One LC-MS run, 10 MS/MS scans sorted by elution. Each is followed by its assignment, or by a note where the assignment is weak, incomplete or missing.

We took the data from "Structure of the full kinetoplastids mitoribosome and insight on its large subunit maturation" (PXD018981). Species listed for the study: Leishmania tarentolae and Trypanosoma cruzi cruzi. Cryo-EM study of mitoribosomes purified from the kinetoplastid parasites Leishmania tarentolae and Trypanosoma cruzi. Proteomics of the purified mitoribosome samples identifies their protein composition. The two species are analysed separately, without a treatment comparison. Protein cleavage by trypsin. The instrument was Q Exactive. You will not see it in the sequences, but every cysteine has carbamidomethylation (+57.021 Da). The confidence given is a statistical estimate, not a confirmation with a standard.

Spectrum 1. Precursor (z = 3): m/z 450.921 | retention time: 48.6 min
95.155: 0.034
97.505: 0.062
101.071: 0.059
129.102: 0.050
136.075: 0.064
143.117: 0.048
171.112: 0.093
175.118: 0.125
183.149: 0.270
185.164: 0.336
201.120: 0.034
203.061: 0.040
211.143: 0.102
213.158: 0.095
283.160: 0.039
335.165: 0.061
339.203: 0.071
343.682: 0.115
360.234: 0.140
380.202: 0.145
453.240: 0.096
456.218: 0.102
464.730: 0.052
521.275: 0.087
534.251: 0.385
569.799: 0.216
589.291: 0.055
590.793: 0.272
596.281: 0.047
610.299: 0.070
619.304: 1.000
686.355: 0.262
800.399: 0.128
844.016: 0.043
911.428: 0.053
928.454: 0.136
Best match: VLPLQNPNN[Deamidated]GKR
How sure: 90%
Lower-ranked matches: VLPLQNPN[Deamidated]NGKR 5%
Same sequence; the site is what is uncertain.
Matched peaks for the leading candidate:
| m/z | ion |
|---|---|
| 101.071 | Imm-Q |
| 175.118 | y1 |
| 185.164 | a2 |
| 213.158 | b2 |
| 335.165 | y6-NH3++ |
| 339.203 | int PLQ |
| 343.682 | y6++ |
| 360.234 | y3 |
| 380.202 | y10+++ |
| 453.240 | int PLQN |
| 456.218 | y8-NH3++ |
| 464.730 | y8++ |
| 521.275 | y9++ |
| 569.799 | y10++ |
| 686.355 | y6 |
| 800.399 | y7 |
| 911.428 | y8-NH3 |
| 928.454 | y8 |

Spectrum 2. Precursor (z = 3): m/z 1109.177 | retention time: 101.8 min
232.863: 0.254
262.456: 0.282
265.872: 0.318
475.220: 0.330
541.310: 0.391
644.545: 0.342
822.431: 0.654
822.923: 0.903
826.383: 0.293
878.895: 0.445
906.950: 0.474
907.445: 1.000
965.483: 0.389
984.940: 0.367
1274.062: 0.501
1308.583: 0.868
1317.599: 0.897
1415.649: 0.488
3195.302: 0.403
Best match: DSVRQLHEKSTDDTGSPDWYTGASPVYNGAA picked at isotope +1
How sure: 55%
Lower-ranked matches: nothing close
Matched peaks:
| m/z | ion |
|---|---|
| 826.383 | b15-H2O++ |
| 878.895 | b16++ |
| 965.483 | b8 |
| 984.940 | b18++ |
| 1274.062 | b23++ |
| 1308.583 | b24-H2O++ |
| 1317.599 | b24++ |
| 1415.649 | b26++ |

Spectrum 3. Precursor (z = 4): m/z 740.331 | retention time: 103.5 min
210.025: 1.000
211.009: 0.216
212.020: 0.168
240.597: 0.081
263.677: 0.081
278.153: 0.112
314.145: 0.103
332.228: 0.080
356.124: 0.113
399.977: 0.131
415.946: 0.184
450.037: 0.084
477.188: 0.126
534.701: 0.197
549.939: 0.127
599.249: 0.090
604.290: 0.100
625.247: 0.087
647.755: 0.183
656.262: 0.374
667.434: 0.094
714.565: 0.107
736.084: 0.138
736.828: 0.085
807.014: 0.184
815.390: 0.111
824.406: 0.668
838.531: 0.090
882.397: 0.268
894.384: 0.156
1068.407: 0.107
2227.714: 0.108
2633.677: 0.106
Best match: NAQPFDIEDKDPQGMQRPSPEVYMK + a calcium ion in place of two protons (+37.947 Da) (site open)
How sure: 40%
Lower-ranked matches: nothing close
Matched peaks:
| m/z | ion |
|---|---|
| 278.153 | y2 |
| 314.145 | b3 |
| 549.939 | y14+++ |
| 647.755 | b11-NH3++ |
| 656.262 | b11++ |
| 736.084 | precursor-NH3++++ |
| 807.014 | b21+++ |
| 815.390 | y14-H2O++ |
| 824.406 | y14++ |
| 882.397 | y22+++ |
| 894.384 | b23+++ |
| 1068.407 | b9 |

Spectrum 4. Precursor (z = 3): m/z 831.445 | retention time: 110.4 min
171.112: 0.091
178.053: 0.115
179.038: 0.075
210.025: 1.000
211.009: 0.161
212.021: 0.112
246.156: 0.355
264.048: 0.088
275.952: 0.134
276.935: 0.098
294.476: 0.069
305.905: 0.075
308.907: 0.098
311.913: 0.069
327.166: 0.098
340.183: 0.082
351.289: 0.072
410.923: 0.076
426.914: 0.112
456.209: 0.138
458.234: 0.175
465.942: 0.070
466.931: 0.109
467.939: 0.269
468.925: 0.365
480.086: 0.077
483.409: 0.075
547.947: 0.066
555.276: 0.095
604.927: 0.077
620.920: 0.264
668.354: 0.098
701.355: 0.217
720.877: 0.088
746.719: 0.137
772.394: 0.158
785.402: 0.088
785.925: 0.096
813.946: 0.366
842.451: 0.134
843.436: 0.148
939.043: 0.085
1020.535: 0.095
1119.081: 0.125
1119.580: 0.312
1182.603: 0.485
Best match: AAIPTQEVLMQKPELAAGSVPN[Deamidated]AR
How sure: 90%
Lower-ranked matches: nothing close
Matched peaks:
| m/z | ion |
|---|---|
| 246.156 | y2 |
| 327.166 | int PTQ |
| 340.183 | int PEL |
| 456.209 | int PTQE |
| 458.234 | y4 |
| 555.276 | int PTQEV |
| 701.355 | y7 |
| 772.394 | y8 |
| 785.402 | y15++ |
| 843.436 | y9 |
| 1119.081 | y21++ |
| 1119.580 | y21++ 13C |

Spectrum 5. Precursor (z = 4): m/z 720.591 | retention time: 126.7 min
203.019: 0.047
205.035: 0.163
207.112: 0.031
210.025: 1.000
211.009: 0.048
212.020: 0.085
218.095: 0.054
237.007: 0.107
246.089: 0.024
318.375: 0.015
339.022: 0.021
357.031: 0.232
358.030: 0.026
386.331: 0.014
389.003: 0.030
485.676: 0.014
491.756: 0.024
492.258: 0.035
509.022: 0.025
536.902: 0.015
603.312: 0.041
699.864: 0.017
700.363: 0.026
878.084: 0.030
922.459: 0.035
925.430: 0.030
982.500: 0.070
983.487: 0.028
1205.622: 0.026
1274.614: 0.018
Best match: NMGVAPRFDVWNESYEPWQHMKR picked at isotope +2
How sure: 60%
Lower-ranked matches: nothing close
Matched peaks:
| m/z | ion |
|---|---|
| 218.095 | a2 |
| 246.089 | b2 |
| 491.756 | y7++ |
| 492.258 | y7++ 13C |
| 878.084 | y21+++ |
| 982.500 | y7 |
| 1274.614 | y9 |

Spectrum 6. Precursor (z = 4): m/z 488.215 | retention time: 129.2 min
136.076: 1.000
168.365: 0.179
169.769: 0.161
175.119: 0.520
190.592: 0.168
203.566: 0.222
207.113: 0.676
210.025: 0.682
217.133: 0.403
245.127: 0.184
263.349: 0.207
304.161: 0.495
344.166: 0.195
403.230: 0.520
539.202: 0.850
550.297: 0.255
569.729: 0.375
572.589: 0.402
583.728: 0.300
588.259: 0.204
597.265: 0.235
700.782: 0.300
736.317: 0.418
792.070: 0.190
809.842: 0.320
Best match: AYPFYDAPNPPEFVER plus a calcium ion in place of two protons (+37.947 Da), site not determined
How sure: 40%
Lower-ranked matches: nothing close
Matched peaks:
| m/z | ion |
|---|---|
| 136.076 | Imm-Y |
| 175.119 | y1 |
| 207.113 | a2 |
| 217.133 | int PF-CO |
| 245.127 | int PF |
| 304.161 | y2 |
| 403.230 | y3 |
| 550.297 | y4 |
| 588.259 | y10-H2O++ |
| 597.265 | y10++ |
| 736.317 | y12++ |
| 809.842 | y13++ |

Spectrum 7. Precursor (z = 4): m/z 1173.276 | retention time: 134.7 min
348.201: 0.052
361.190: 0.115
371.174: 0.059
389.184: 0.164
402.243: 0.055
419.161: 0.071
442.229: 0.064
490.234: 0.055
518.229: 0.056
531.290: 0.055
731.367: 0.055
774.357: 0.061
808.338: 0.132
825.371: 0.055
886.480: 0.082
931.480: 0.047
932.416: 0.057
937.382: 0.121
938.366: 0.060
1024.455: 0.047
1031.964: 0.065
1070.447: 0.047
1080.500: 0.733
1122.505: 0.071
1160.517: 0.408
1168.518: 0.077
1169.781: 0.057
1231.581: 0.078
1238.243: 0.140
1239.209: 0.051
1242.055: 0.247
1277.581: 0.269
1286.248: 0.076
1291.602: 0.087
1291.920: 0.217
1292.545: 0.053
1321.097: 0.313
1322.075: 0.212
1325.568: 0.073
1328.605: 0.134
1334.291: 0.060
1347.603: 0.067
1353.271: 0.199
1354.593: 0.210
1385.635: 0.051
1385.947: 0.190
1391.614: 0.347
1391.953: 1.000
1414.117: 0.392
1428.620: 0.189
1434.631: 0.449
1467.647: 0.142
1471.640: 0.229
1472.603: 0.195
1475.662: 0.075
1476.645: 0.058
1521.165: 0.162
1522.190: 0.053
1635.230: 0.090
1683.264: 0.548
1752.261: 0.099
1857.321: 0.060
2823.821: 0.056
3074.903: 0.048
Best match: TGMVEN[Deamidated]GQCPLHPNIVDWSAYCPSCSWRPNMEAIAEEVQR
How sure: 90%
Lower-ranked matches: nothing close
Matched peaks:
| m/z | ion |
|---|---|
| 348.201 | int PLH |
| 361.190 | a4 |
| 371.174 | b4-H2O |
| 389.184 | b4 |
| 402.243 | y3 |
| 442.229 | int NIVD |
| 490.234 | a5 |
| 518.229 | b5 |
| 531.290 | y4 |
| 731.367 | y6 |
| 825.371 | b15++ |
| 932.416 | b17++ |
| 1031.964 | y17++ |
| 1080.500 | y18++ |
| 1122.505 | y28+++ |
| 1160.517 | y19++ |
| 1238.243 | y31+++ |
| 1242.055 | y20++ |
| 1277.581 | y21++ |
| 1291.602 | y32+++ |
| 1321.097 | y22++ |
| 1325.568 | b12 |
| 1334.291 | y33+++ |
| 1353.271 | y34+++ |
| 1391.614 | y35+++ |
| 1391.953 | y35+++ 13C |
| 1414.117 | y23++ |
| 1434.631 | y36+++ |
| 1467.647 | y37+++ |
| 1471.640 | y24++ |
| 1472.603 | b26-H2O++ |
| 1521.165 | y25++ |
| 1683.264 | y28++ |

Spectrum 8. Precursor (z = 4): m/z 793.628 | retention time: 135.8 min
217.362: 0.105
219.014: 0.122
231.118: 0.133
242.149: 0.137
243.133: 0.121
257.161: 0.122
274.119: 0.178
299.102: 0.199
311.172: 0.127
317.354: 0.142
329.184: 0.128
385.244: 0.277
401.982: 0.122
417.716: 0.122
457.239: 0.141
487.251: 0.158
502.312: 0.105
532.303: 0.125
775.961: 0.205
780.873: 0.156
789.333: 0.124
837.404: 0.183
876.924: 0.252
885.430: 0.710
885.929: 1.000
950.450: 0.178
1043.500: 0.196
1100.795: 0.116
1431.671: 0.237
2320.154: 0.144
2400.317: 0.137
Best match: NTLQLNESWWEPLEFGWEQHN[Deamidated]KEQK
How sure: 75%
Lower-ranked matches: NTLQLNESWWEPLEFGWEQ[Deamidated]HNKEQK 10%
Same sequence; the site is what is uncertain.
Matched peaks for the leading candidate:
| m/z | ion |
|---|---|
| 242.149 | int LQ |
| 243.133 | int LE |
| 257.161 | y2-H2O |
| 274.119 | int SW |
| 311.172 | b3-H2O |
| 329.184 | b3 |
| 457.239 | b4 |
| 532.303 | y4 |
| 837.404 | y13++ |
| 876.924 | y14-H2O++ |
| 885.929 | y14++ |
| 950.450 | y15++ |
| 1043.500 | y16++ |
| 1431.671 | y11 |

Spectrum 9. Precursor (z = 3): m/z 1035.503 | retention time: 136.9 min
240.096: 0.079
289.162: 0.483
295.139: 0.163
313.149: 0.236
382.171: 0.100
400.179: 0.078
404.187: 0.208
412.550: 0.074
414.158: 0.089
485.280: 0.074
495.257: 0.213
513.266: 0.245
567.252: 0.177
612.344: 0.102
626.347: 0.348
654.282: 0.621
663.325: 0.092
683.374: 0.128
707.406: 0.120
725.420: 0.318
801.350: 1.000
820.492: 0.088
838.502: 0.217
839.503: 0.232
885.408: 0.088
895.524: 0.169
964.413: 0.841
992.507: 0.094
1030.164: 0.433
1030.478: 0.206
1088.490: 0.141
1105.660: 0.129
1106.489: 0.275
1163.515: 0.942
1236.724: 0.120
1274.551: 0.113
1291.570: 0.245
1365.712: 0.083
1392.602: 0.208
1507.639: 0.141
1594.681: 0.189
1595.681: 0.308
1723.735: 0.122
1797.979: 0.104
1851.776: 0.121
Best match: VLPSQSLLGPLM[Oxidation]EQSDTQGAAYFSYDNR picked at isotope +1
How sure: 90%
Lower-ranked matches: nothing close
Matched peaks:
| m/z | ion |
|---|---|
| 289.162 | y2 |
| 295.139 | int PSQ-H2O |
| 313.149 | int PSQ |
| 400.179 | int PSQS |
| 404.187 | y3 |
| 513.266 | int PSQSL |
| 567.252 | y4 |
| 626.347 | int PSQSLL |
| 654.282 | y5 |
| 707.406 | b7-H2O |
| 725.420 | b7 |
| 801.350 | y6 |
| 820.492 | b8-H2O |
| 838.502 | b8 |
| 839.503 | b8 13C |
| 895.524 | b9 |
| 964.413 | y7 |
| 1088.490 | y9-H2O |
| 1105.660 | b11 |
| 1106.489 | y9 |
| 1163.515 | y10 |
| 1274.551 | y11-NH3 |
| 1291.570 | y11 |
| 1392.602 | y12 |
| 1507.639 | y13 |
| 1594.681 | y14 |
| 1595.681 | y14 13C |
| 1851.776 | y16 |

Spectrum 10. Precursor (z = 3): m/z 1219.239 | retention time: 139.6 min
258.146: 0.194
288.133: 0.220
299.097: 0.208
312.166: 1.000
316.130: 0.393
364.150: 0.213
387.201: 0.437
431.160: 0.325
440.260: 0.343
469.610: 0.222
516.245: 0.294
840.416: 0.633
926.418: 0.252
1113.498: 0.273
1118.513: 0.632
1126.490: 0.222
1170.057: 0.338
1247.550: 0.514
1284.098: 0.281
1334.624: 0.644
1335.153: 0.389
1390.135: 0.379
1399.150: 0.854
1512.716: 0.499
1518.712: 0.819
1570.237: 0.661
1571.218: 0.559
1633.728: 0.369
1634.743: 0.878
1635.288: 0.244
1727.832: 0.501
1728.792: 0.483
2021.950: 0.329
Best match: TVWEDNIETEVLCRYLDSLAEYDAEEAKHGV picked at isotope +1
How sure: 98%
Lower-ranked matches: nothing close
Matched peaks:
| m/z | ion |
|---|---|
| 288.133 | int WE-CO |
| 312.166 | y3 |
| 316.130 | int WE |
| 364.150 | int AEY |
| 387.201 | b3 |
| 440.260 | y4 |
| 516.245 | b4 |
| 840.416 | y8 |
| 1113.498 | y19++ |
| 1118.513 | y10 |
| 1170.057 | y20++ |
| 1247.550 | y11 |
| 1284.098 | y22++ |
| 1334.624 | y23++ |
| 1390.135 | y24-H2O++ |
| 1399.150 | y24++ |
| 1512.716 | y26++ |
| 1518.712 | y14 |
| 1570.237 | y27++ |
| 1633.728 | y15 |
| 1634.743 | y28++ |
| 1728.792 | b14-NH3 |
| 2021.950 | b16 |